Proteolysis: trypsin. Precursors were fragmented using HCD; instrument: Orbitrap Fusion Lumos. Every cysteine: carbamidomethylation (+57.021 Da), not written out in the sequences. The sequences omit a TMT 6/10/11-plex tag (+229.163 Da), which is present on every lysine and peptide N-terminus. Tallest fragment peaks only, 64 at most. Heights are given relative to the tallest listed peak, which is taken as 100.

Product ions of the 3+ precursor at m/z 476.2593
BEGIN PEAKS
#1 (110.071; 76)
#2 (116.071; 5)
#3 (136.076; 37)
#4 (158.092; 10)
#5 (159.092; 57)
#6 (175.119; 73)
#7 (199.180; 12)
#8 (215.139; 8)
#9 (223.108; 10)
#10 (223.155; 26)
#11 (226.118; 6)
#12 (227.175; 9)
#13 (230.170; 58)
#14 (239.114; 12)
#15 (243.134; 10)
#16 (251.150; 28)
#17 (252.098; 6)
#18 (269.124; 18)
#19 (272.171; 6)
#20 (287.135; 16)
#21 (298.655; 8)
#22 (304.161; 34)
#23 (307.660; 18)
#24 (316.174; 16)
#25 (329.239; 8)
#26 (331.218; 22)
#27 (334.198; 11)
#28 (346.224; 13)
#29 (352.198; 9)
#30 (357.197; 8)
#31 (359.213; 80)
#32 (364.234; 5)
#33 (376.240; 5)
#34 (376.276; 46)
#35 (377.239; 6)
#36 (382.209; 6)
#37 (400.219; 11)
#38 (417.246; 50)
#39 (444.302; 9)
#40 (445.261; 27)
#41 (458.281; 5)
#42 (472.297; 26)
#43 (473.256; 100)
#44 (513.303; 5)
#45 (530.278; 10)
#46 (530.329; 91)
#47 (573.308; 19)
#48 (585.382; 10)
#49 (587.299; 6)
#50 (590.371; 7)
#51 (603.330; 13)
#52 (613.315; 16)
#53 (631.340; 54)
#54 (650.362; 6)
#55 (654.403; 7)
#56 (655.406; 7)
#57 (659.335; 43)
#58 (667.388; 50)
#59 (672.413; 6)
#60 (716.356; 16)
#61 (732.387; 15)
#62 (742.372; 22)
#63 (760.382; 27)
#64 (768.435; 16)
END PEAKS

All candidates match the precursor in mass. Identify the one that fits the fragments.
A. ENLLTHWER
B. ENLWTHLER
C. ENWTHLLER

C

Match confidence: confident
Fragment ions: 473.26 b2; 530.33 y4; 359.21 b1; 110.07 immonium H; 175.12 y1; 230.17 intact tag; 159.09 immonium W; 631.34 a3; 417.25 y3; 667.39 y5; 659.34 b3; 304.16 y2; 251.15 int(HL); 445.26 a2; 760.38 b4; 223.16 int(HL-CO); 331.22 a1; 742.37 b4-H2O; 768.44 y6; 287.14 y2-NH3; 732.39 a4; 199.18 int(LL-CO); 239.11 int(TH); 400.22 y3-NH3; 334.20 y5^2; 158.09 y1-NH3; 243.13 int(LE); 352.20 int(THL); 227.18 int(LL); 215.14 int(LE-CO); 650.36 y5-NH3; 513.30 y4-NH3; 364.23 int(HLL)